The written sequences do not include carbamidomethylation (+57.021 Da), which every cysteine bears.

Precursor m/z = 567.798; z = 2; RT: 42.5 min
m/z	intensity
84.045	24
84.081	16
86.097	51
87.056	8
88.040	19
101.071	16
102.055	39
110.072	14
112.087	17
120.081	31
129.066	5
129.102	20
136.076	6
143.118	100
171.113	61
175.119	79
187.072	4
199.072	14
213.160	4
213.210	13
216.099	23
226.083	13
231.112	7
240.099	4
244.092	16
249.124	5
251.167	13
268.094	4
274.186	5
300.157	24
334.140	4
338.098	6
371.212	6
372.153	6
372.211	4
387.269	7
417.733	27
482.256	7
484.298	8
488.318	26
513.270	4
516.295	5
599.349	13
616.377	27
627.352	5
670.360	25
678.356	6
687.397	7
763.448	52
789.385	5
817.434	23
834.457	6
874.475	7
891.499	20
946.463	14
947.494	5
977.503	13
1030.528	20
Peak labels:
* 175.119 = y1 +R
* 274.186 = y2 +V
* 387.269 = y3 +L
* 488.318 = y4 +T
* 616.377 = y5 +Q
* 763.448 = y6 +F
* 891.499 = y7 +Q
* 244.092 = b2 +NE
* 372.153 = b3 +Q
* 599.349 = y5-NH3
* 874.475 = y7-NH3
* 226.083 = b2-H2O
* 87.056 = a1
* 216.099 = a2
* 84.045 = immonium E-H2O
* 86.097 = immonium L/I
* 101.071 = immonium Q
* 102.055 = immonium E
* 112.087 = immonium R-NH3
* 120.081 = immonium F
Shortlist:
- NEQFQTLVR 0.65
- NEQFQTIVR 0.30
The I/L forms fit the peaks equally well.

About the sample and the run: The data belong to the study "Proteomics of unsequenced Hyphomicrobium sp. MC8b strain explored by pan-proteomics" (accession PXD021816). Organism: Hyphomicrobium sp. MC8b. Cell pellets lysed in LDS buffer with bead beating; short SDS-PAGE, single gel band in-gel trypsin digestion; nanoLC C18 90-min gradient on Q Exactive HF, Top20 data-dependent HCD, label-free quantification. Experimental condition: strain: MC8b; material: cells; medium: mineral minimal medium; time: exponential phase; genome: PRJEB40967. Proteins were subjected to digestion with trypsin. Analysis was carried out on Q Exactive HF.